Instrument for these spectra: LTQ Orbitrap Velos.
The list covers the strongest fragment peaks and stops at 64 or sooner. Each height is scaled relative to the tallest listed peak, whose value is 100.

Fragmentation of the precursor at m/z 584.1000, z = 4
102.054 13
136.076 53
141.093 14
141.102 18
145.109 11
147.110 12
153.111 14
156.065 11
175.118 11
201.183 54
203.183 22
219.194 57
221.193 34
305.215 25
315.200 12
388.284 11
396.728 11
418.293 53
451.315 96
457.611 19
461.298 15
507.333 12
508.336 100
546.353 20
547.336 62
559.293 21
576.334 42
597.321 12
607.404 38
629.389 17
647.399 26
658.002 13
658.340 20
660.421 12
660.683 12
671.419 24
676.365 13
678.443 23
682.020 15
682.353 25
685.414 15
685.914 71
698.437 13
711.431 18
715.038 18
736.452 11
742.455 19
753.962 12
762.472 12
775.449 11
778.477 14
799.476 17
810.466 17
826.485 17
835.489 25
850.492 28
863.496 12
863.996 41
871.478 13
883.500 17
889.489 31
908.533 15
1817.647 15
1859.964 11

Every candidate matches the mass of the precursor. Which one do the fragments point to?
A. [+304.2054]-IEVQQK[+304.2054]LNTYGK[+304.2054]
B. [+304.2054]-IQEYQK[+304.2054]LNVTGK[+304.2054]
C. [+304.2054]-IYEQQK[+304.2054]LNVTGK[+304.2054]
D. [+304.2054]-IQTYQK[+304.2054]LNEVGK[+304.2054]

Option D, [+304.2054]-IQTYQK[+304.2054]LNEVGK[+304.2054]. A count of matched b and y ions gives 5 for A, 4 for B, 3 for C and 15 for D.

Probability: 99%
Peaks accounted for: 508.34 (y2), 451.32 (y1), 685.91 (b6^2+), 418.29 (b1), 136.08 (Imm-Y), 864.00 (b9^2+), 607.40 (y3), 850.49 (y5), 647.40 (b3), 305.22 (whole tag), 835.49 (y9-17^2+), 546.35 (b2), 742.46 (b7^2+), 810.47 (b4), 629.39 (b3-18), 799.48 (b8^2+), 778.48 (precursor^3+), 698.44 (y7^2+), 102.05 (Imm-E), 762.47 (y8^2+), 753.96 (y8-17^2+), 736.45 (y4)